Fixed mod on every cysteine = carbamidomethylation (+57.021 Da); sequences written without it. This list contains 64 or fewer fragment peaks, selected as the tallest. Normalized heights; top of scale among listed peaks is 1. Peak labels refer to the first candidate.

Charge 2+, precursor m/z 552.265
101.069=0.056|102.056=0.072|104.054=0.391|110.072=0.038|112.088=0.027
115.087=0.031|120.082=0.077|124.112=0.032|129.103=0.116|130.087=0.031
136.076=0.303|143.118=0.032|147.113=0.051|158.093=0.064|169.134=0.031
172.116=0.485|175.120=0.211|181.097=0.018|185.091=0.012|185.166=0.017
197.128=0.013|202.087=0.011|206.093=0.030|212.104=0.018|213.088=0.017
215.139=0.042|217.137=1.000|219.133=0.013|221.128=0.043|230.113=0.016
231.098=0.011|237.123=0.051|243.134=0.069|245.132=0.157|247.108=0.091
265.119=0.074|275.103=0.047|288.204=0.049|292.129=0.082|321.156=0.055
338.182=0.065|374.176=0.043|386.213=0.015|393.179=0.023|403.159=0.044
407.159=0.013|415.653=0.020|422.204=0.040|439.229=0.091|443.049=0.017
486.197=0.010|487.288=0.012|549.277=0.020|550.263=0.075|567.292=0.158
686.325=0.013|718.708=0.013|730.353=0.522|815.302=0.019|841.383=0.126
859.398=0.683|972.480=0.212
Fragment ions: immonium E (102.056) | immonium M (104.054) | immonium R-NH3 (112.088) | immonium Y (136.076) | y1-NH3 (158.093) | y1 (175.120) | int. QT-H2O (212.104) | int. LE-CO (215.139) | a2 (217.137) | int. QT (230.113) | int. TY-CO (237.123) | int. LE (243.134) | b2 (245.132) | int. TY-H2O (247.108) | int. TY (265.119) | int. YQ (292.129) | y2-NH3 (321.156) | y2 (338.182) | b3 (374.176) | int. YQT (393.179) | y3-NH3 (422.204) | y3 (439.229) | y4-H2O (549.277) | y4-NH3 (550.263) | y4 (567.292) | y5 (730.353) | y6-H2O (841.383) | y6 (859.398) | y7 (972.480)
Top candidate: MLEYQTYR
Assignment confidence: confident
Calculated mass: 1102.5117 Da
Explained intensity: 77%
Protein: shikimate dehydrogenase (NADP(+)) (FUT82_02890, A0A0B7H2V4)
Precursor neutral mass: 1102.515 Da

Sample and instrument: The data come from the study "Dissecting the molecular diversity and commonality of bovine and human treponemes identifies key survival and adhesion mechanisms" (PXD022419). Sample details: material: cell pellet. Enzyme: trypsin. The mass spectrometer was Q Exactive.